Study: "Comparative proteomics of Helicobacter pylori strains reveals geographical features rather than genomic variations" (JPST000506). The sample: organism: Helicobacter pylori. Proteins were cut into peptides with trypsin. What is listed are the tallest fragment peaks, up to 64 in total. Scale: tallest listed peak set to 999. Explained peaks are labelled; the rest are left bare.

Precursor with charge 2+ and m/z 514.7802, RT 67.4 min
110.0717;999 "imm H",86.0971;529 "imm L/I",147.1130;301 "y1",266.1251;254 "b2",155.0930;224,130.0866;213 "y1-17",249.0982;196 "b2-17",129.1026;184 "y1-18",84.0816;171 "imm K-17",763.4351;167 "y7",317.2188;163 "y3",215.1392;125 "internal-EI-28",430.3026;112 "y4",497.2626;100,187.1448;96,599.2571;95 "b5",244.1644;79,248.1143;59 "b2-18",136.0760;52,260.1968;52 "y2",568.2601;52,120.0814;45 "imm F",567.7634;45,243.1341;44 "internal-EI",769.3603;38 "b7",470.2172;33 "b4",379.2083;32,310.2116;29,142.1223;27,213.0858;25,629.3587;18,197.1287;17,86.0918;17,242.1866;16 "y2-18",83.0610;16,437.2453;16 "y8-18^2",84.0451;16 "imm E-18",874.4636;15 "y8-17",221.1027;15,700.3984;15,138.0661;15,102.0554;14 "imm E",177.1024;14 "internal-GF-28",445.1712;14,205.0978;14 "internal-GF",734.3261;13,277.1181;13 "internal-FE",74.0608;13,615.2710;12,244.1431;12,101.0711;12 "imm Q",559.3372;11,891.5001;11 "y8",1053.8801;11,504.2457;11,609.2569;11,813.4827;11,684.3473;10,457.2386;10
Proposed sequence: HQGFEIGLK - 0.99
Elemental formula: C47H73N13O13
Calculated mass: 1027.5451 Da
Cleavages seen: 7 of 8
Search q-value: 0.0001
Observed mass: 1027.546 Da